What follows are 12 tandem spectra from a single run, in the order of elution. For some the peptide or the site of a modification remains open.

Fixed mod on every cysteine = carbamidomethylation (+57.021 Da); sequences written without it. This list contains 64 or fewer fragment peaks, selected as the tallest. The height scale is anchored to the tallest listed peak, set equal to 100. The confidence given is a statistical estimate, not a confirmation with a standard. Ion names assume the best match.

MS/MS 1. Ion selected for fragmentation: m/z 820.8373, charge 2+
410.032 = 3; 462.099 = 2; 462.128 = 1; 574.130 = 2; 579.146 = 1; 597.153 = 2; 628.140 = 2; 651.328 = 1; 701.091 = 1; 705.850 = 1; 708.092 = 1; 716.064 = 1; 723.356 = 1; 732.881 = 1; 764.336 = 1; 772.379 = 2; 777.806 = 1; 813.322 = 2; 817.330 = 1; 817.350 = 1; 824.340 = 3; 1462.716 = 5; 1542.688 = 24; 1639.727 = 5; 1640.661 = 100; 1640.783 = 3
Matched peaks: y8 (824.34), b6 (817.35), precursor (1640.66)
Candidate peptides:
1. NWCRAECGSSSNGR (weak, 60%)

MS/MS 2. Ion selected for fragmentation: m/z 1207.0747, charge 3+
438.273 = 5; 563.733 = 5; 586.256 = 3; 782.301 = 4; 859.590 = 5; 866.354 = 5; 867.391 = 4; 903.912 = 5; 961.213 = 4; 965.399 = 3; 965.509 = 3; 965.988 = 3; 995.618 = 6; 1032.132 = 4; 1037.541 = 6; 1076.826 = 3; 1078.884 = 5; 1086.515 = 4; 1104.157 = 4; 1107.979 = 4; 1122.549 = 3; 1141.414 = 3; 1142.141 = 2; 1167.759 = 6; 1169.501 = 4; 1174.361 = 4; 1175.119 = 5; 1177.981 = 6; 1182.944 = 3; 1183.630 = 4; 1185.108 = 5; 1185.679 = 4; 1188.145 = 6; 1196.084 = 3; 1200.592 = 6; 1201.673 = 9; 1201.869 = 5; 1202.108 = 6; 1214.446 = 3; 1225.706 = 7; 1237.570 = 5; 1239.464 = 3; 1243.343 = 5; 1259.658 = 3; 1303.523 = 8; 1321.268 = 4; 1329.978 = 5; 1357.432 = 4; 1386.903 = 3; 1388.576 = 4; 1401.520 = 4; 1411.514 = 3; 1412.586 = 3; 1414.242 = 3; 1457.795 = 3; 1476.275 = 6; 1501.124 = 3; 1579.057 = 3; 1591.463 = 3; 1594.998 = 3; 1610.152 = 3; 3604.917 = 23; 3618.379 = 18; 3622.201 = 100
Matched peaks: none made
Candidate peptides: unknown

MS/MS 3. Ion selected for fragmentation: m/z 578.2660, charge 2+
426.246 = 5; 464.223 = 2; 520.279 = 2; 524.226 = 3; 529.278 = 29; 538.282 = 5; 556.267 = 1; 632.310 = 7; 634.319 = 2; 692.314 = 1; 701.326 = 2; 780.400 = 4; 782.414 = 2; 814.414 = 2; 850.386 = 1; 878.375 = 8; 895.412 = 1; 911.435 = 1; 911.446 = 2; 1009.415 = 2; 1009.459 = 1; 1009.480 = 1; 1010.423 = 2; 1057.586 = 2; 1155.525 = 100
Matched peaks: y4 (464.22), b5 (692.31), b7 +GE (878.38), b8 +M (1009.42), a7 (850.39), precursor (1155.53), b8+i (1010.42)
Candidate peptides:
1. YGWWVGEMK (very weak, 35%)

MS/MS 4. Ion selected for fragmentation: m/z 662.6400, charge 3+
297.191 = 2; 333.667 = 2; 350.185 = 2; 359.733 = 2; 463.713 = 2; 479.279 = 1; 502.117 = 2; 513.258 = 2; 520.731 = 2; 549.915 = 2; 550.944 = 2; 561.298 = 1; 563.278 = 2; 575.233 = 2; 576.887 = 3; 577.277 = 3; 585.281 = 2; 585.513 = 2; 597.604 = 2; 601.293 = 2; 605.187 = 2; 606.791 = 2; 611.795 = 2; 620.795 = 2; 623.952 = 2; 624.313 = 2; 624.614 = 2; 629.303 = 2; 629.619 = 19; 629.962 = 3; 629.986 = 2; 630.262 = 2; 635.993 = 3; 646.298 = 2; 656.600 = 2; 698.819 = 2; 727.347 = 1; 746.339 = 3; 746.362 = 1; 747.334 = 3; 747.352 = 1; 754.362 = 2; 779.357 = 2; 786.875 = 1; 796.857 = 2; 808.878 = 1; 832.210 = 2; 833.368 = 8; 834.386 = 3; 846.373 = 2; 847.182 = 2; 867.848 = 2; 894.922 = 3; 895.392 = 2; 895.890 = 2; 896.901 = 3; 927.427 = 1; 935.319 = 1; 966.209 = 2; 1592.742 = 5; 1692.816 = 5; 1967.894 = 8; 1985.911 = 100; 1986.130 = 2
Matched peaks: y8 (746.34), y9 +S (833.37), y18^2 (895.39), y19^3 +P (629.62), b9^2 (463.71), b10^2 +N (520.73), b11^2 +I (577.28), b12^2 +S (620.80), y17-H3PO4 (1592.74), y19-H3PO4^2 (894.92), b12-H2O^2 (611.80), b14-H2O^2 (698.82), precursor-H3PO4^3 (629.99), precursor (1985.91), y18^2+i (895.89)
Candidate peptides:
1. VPVAS[+79.9663]PSAHNISSSGGAPDR (moderate, 80%)
2. VPVASPS[+79.9663]AHNISSSGGAPDR (very weak, 10%)
Positional isomers that this scan does not fully resolve.

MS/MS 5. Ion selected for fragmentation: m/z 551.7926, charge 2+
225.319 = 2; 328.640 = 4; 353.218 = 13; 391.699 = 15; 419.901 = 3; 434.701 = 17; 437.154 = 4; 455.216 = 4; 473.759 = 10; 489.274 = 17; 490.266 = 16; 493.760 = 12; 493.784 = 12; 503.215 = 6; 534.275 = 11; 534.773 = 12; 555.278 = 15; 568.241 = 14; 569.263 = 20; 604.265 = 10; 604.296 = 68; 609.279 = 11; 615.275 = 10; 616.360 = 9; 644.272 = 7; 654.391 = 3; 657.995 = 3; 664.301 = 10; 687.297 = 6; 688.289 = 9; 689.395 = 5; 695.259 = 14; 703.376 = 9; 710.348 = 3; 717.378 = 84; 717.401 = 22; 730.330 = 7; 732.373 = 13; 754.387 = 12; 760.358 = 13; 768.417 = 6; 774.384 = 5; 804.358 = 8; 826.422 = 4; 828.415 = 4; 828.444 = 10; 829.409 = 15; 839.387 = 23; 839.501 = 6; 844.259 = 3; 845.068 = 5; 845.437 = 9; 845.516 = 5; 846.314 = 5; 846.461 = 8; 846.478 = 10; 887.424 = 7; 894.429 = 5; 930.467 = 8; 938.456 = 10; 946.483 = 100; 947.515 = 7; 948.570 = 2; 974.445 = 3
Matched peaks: y5 (604.30), y6 +I (717.38), y7 +Q (845.44), y8 +T (946.48), y7-NH3 (828.42), b7-H2O (710.35), b9-H2O (938.46)
Candidate peptides:
1. GVTQIDNDLK (strong, 95%)
Share of listed intensity explained: 34%
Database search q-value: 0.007
Order not fixed by the main ion series: G1-V2, D6-K10

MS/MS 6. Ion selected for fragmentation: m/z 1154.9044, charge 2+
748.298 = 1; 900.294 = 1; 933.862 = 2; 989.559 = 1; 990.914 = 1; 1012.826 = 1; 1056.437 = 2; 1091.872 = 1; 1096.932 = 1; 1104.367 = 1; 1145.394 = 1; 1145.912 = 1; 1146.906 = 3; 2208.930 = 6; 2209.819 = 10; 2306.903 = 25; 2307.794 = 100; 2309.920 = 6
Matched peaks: none made
Candidate peptides: no reliable match

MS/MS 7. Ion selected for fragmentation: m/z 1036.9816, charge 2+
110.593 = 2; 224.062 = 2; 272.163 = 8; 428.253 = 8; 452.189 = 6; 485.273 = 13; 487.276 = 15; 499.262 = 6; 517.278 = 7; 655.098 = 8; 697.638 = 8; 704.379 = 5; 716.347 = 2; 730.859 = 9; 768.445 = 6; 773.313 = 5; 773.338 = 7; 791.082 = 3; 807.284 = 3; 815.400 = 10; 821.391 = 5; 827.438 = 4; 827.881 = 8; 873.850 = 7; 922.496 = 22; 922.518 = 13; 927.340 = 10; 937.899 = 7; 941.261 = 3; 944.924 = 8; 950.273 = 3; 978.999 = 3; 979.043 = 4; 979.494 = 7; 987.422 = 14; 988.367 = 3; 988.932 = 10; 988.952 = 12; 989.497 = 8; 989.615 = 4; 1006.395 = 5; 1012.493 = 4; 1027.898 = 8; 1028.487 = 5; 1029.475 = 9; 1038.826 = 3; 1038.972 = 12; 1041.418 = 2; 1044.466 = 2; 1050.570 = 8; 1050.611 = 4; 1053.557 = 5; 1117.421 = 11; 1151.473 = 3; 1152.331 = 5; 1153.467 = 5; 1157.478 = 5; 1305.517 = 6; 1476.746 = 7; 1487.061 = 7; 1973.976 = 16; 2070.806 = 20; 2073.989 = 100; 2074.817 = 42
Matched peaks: y4 (428.25), y5 +G (485.27), y8 +PSV (768.45), y10 +PG (922.50), y11 +Q (1050.57), y15 (1476.75), y19^2 (944.92), b3 +ALS (272.16), b11 (1151.47), b13 +PG (1305.52), y11-NH3^2 (517.28), b6-H3PO4 (499.26), precursor-NH3^2 (1028.49)
Candidate peptides:
1. ALSGTS[+79.9663]PDDVQPGPSVGPPSK (moderate, 70%)
2. ALSGT[+79.9663]SPDDVQPGPSVGPPSK (very weak, 20%)
Positional isomers that this scan does not fully resolve.

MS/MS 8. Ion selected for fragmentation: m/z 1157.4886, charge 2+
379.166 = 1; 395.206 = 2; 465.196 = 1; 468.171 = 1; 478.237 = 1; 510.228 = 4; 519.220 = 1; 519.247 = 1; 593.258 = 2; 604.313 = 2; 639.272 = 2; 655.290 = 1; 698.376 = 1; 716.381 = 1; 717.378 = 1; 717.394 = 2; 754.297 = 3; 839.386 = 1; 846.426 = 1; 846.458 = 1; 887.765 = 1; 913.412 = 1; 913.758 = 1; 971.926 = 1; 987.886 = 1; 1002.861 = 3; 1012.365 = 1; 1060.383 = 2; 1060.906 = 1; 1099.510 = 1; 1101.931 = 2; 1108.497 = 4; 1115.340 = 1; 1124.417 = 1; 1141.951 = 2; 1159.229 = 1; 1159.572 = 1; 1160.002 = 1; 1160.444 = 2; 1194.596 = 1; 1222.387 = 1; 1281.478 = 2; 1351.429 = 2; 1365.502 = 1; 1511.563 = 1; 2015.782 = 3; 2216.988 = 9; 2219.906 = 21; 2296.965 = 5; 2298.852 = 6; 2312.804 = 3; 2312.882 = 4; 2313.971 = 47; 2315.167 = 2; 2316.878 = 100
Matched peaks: y8 (913.41), y11 +SNS[+79.9663] (1281.48), b7 (716.38), y12-NH3 (1365.50), b7-H2O (698.38), precursor-H3PO4^2 (1108.50), precursor (2313.97)
Candidate peptides:
1. VSITSEVESTSNS[+79.9663]PSSSS[+79.9663]LQK (very weak, 10%)
2. VSITSEVESTSNS[+79.9663]PSSS[+79.9663]SLQK (very weak, 10%)
3. VSITSEVESTSNS[+79.9663]PSS[+79.9663]SSLQK (very weak, 10%)
4. VSITSEVESTSNS[+79.9663]PS[+79.9663]SSSLQK (very weak, 5%)
Positional isomers that this scan does not fully resolve.

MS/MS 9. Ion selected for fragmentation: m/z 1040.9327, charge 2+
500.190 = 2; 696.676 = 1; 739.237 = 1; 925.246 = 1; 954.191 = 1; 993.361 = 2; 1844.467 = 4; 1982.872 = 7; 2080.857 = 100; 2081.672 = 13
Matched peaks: b4 (500.19), precursor (2080.86)
Candidate peptides:
1. GFKS[+79.9663]PPCEDFSVTGESEK (weak, 60%)

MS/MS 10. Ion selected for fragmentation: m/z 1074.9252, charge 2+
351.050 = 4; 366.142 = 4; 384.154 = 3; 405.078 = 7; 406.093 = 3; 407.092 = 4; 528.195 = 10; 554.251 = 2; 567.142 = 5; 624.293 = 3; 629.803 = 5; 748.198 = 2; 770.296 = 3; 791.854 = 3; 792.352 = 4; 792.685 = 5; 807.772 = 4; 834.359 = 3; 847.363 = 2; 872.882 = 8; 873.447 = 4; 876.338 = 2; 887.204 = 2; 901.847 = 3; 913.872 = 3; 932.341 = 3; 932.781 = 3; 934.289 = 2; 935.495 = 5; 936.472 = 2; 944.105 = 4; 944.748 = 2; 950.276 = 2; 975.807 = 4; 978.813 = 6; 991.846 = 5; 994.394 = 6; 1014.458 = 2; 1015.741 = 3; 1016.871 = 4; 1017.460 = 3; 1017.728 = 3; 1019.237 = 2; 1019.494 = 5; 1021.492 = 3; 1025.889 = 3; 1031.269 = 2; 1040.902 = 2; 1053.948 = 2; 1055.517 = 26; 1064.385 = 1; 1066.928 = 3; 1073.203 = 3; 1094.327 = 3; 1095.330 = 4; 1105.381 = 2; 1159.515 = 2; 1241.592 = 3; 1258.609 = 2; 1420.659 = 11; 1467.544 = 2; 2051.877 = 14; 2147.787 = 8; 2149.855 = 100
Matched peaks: y7 (934.29), y8 +C (1094.33), y11 +PYL (1467.54), b9 (1055.52), y8+i (1095.33)
Candidate peptides:
1. THTGERPYLCDY[+79.9663]PDCGK (weak, 45%)

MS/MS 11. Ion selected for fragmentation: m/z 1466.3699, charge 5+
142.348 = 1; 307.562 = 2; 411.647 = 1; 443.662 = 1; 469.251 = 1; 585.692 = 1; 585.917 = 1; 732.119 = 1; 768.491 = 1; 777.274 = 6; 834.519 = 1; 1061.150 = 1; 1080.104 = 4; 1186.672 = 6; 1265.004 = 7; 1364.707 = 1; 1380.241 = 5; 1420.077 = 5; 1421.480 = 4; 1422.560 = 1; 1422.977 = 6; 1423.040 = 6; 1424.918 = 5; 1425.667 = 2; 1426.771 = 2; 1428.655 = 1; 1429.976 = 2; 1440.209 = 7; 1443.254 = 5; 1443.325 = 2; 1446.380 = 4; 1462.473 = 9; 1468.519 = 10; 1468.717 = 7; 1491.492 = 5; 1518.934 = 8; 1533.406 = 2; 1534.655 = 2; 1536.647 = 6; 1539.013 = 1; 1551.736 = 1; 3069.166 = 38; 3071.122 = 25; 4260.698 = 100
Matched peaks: none made
Candidate peptides: unknown

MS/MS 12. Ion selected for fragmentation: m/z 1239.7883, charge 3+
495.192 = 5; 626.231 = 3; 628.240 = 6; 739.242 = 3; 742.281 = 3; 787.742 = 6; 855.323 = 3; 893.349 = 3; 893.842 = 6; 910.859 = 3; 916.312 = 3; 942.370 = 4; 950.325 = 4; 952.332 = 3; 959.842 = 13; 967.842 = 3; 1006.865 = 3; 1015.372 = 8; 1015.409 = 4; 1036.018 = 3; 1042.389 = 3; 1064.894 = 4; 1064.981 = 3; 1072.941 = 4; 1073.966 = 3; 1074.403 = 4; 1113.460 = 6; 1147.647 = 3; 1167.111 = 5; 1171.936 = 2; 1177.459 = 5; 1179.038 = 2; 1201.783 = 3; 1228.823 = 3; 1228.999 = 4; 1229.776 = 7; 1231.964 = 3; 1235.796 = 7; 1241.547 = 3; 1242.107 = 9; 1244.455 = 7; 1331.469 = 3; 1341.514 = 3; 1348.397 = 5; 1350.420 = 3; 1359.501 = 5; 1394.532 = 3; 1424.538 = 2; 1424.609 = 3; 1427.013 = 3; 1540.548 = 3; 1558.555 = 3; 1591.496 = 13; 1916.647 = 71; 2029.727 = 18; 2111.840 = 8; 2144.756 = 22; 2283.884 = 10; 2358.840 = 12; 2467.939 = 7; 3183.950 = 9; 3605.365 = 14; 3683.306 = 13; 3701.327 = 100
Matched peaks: y11 (1348.40), y14 +DGA (1591.50), y17 +PEV (1916.65), y18 +L (2029.73), y18^2 (1015.37), y19 +D (2144.76), y21 +DV (2358.84), y22^2 +E (1244.46), b4 (495.19), b5 +M (626.23), y14-NH3^2 (787.74), y17-NH3^2 (950.33), y18-NH3^2 (1006.87), b23-NH3 (2467.94)
Candidate peptides:
1. FSEMMNNM[+15.9949]GGDEDVDLPEVDGADDDS[+79.9663]QDSDDEK (weak, 60%)
2. FSEMM[+15.9949]NNMGGDEDVDLPEVDGADDDSQDS[+79.9663]DDEK (very weak, 15%)
3. FSEMM[+15.9949]NNMGGDEDVDLPEVDGADDDS[+79.9663]QDSDDEK (very weak, 10%)
Positional isomers that this scan does not fully resolve.

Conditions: The sample was taken from Homo sapiens. Enzyme used for proteolysis: trypsin.